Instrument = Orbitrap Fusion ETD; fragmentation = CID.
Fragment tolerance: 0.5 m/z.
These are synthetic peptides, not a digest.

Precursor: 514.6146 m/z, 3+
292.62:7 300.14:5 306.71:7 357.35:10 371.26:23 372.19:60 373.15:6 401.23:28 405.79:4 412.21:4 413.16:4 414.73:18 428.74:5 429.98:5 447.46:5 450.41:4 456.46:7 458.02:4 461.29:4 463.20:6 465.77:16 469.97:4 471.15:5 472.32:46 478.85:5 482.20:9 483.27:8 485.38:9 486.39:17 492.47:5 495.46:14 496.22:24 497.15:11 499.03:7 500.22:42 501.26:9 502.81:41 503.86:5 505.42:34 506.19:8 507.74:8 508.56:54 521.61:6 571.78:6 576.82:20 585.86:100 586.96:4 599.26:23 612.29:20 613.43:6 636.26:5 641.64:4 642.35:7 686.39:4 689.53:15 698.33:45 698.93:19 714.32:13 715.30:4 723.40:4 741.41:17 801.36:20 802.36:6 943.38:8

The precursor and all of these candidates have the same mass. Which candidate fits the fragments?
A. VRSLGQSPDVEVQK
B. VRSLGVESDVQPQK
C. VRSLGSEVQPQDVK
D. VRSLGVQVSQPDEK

Select B (VRSLGVESDVQPQK).

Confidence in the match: near certain, 99%
Fragment assignments:
372.19,y3
500.22,y4
599.26,y5
300.14,y5²⁺
714.32,y6
801.36,y7
401.23,y7²⁺
465.77,y8²⁺
612.29,b6
741.41,b7
371.26,b7²⁺
414.73,b8²⁺
943.38,b9
472.32,b9²⁺
585.86,b11²⁺
698.33,b13²⁺
482.20,y4-H2O
496.22,b5-NH3
723.40,b7-H2O
576.82,b11-H2O²⁺
689.53,b13-H2O²⁺
508.56,p-H2O³⁺
373.15,y3 iso1
497.15,b5-NH3 iso1
501.26,y4 iso1
613.43,b6 iso1
715.30,y6 iso1
802.36,y7 iso1